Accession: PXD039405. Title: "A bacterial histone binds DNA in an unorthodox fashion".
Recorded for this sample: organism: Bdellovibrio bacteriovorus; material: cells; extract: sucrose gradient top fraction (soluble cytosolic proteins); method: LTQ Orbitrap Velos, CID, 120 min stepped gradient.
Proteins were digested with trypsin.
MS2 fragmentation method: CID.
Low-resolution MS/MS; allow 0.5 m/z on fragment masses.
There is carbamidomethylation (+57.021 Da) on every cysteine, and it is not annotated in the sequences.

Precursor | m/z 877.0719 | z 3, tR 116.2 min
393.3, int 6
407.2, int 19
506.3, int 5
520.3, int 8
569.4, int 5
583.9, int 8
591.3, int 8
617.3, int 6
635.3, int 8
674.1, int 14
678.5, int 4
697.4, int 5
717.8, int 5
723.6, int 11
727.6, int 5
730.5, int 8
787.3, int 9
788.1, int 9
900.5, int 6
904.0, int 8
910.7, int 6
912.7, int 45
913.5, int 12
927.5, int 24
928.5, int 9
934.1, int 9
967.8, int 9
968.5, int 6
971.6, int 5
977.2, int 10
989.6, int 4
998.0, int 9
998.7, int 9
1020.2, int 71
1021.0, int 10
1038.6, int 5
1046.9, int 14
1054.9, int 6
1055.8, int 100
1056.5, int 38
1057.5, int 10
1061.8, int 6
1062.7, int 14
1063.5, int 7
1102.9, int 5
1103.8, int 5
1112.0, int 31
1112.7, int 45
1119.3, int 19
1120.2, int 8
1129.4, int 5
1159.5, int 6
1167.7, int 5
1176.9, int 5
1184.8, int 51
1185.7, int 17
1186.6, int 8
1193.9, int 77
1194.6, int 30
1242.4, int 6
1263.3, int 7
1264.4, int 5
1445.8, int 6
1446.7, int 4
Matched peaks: 393.3 (y3), 407.2 (b3), 506.3 (y4), 520.3 (b4), 591.3 (b5), 617.3 (y5-H2O), 635.3 (y5), 674.1 (b12^2), 678.5 (b6), 723.6 (b13^2), 787.3 (b14^2), 912.7 (y15^2), 927.5 (y7), 928.5 (y7 iso1), 998.0 (b17^2), 1020.2 (y17^2), 1038.6 (y8-H2O), 1055.8 (y18^2), 1056.5 (y8), 1057.5 (y8 iso1), 1062.7 (b18^2), 1112.0 (y19^2), 1119.3 (b19^2), 1184.8 (b20^2 or y9), 1193.9 (y20^2), 1242.4 (b21^2), 1445.8 (b13), 1446.7 (b13 iso1)
Likeliest peptide: NEYLASQAPKDEVQEYEELMDK
P(correct): 99%
Not ruled out: none found
PTMs: none
Elemental formula: C113H173N27O43S
Monoisotopic mass: 2628.1901 Da
Precursor error: +1.4 ppm
Intensity explained: 66%
Cleavages seen: 14 of 21
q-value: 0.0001
Observed mass: 2628.194 Da
Order taken from the database: N1-E2, A8-E12, Y16-E17, M20-D21